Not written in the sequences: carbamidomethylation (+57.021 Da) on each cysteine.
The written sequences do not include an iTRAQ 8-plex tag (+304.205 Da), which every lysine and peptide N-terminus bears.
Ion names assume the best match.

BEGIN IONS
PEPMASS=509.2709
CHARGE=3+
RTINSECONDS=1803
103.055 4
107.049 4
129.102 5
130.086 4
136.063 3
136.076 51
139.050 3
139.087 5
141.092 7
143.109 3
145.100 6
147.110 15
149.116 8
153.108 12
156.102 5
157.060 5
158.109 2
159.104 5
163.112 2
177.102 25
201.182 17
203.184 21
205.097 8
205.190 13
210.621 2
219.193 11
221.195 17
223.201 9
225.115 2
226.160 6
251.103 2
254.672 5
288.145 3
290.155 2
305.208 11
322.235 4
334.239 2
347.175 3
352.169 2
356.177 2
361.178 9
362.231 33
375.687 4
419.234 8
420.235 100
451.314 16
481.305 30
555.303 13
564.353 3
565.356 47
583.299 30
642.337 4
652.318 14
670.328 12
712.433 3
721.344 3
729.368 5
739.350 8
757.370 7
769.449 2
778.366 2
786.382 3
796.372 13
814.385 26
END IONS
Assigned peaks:
- y1 +K, 451.314
- y1 2+, 226.160
- y2 2+ +G, 254.672
- y3 +G, 565.356
- y4 +F, 712.433
- y5 +G, 769.449
- b1 +D, 420.235
- b2 +Y, 583.299
- b3 +S, 670.328
- b4 +S, 757.370
- b5 +G, 814.385
- b3-H2O, 652.318
- b4-H2O, 739.350
- b5-H2O, 796.372
- a2, 555.303
- a3, 642.337
- a4, 729.368
- int GF-CO, 177.102
- int GF, 205.097
- int YS, 251.103
- imm. Y, 136.076
- intact tag, 305.208
Shortlist:
* DYSSGFGGK - 99%
Modifications: only the fixed ones | Formula: C54[13C]14H104N16[15N]2O21 | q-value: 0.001 | Residues the ladder does not order: none

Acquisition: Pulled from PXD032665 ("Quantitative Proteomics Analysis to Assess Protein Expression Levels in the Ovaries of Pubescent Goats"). Sample: Capra hircus. Enzyme: trypsin. The instrument in this experiment was Q Exactive HF.